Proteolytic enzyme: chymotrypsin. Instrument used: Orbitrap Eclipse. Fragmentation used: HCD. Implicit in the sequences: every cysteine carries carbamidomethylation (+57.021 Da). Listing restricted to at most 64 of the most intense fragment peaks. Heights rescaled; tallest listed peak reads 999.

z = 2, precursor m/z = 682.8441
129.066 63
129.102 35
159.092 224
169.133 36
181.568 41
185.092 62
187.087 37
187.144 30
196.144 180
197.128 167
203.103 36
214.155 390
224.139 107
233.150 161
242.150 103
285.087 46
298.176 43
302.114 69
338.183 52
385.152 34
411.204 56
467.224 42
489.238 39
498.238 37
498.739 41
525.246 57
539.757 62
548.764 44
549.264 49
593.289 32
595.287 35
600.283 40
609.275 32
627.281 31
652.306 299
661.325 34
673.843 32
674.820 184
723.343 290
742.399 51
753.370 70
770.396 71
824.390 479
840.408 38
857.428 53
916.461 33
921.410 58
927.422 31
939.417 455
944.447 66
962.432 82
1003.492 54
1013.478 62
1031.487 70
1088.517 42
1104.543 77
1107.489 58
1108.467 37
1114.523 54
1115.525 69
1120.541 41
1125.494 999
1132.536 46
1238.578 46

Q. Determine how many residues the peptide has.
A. Its length is 12 residues.

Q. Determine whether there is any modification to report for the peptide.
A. The answer is no.

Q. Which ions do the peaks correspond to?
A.
y2 +TL	233.150
y6	595.287
b4	600.283
b6 +GI	770.396
b7 +S	857.428
b8 +S	944.447
b9 +S	1031.487
b10 +T	1132.536
b6-NH3	753.370
b7-NH3	840.408
b8-NH3	927.422
b9-H2O	1013.478
b10-H2O	1114.523
b10-NH3	1115.525
a6	742.399
a8	916.461
a9	1003.492
a10	1104.543
precursor-H2O²⁺	673.843
imm. W	159.092

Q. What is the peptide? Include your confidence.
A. QWREGISSSTTL (confidence 99%)

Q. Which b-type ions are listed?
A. b4, b6, b7, b8, b9 and b10.

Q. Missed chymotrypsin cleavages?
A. 1 skipped, after W2.

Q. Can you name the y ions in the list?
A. y2 and y6.

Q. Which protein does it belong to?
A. Inositol-trisphosphate 3-kinase A (ITPKA, P23677), residues 317 to 328.